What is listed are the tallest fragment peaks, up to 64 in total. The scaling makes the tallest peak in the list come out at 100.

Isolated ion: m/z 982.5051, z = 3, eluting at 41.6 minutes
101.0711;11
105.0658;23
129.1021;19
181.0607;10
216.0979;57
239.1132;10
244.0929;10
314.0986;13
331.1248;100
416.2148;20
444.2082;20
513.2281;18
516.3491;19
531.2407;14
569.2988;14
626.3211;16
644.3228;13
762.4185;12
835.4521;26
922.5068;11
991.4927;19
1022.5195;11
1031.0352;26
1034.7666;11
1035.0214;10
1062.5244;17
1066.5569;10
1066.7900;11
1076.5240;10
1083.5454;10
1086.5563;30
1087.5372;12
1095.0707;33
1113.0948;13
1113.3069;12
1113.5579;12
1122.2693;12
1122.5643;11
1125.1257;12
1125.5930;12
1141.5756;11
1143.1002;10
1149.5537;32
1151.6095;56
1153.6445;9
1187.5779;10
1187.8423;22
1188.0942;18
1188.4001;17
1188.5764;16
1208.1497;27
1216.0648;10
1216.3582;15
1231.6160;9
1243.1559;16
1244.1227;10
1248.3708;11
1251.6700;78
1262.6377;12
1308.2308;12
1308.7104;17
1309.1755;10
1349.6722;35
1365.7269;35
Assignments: 516.3491 = y4+, 762.4185 = y6+ +MD, 991.4927 = y8+ +ND, 1062.5244 = y9+ +A, 1149.5537 = y10+ +S, 1262.6377 = y11+ +L, 1349.6722 = y12+ +S, 1031.0352 = y18++, 1095.0707 = y19++ +Q, 1151.6095 = y20++ +L, 1208.1497 = y21++ +L, 1251.6700 = y22++ +S, 1365.7269 = y24++ +DI, 216.0979 = b2+ +SQ, 331.1248 = b3+ +D, 444.2082 = b4+ +I, 531.2407 = b5+ +S, 644.3228 = b6+ +L, 129.1021 = y1-H2O+, 1022.5195 = y18-NH3++, 1086.5563 = y19-NH3++, 1143.1002 = y20-NH3++, 1243.1559 = y22-NH3++, 314.0986 = b3-NH3+, 513.2281 = b5-H2O+, 626.3211 = b6-H2O+, 1083.5454 = b20-H2O++, 416.2148 = a4+, 244.0929 = int(QD), 101.0711 = immonium Q
Proposed sequence: SQDISLLQNEINKISLSANDMDKQLK
Certainty: probable
Precursor error: -8.2 ppm; Intensity explained: 64%; Bonds covered: 14 of 25; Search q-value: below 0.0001; Protein: Rad50/SbcC-type AAA domain-containing protein (Amuc_0328, B2UMW2); Species: Akkermansia muciniphila; Neutral mass: 2944.493 Da; Order not shown by the fragments: S1-Q2, N9-I14, N19-D20, M21-D22, K23-K26

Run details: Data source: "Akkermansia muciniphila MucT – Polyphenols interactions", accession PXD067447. organism=Akkermansia muciniphila ATCC BAA-835. Recorded for this sample: strain: MucT (ATCC BAA-835); material: cells; medium: basal medium; treatment: vehicle control; time: 12 h. Enzyme: trypsin. Run on Orbitrap Exploris 480, fragmented with HCD.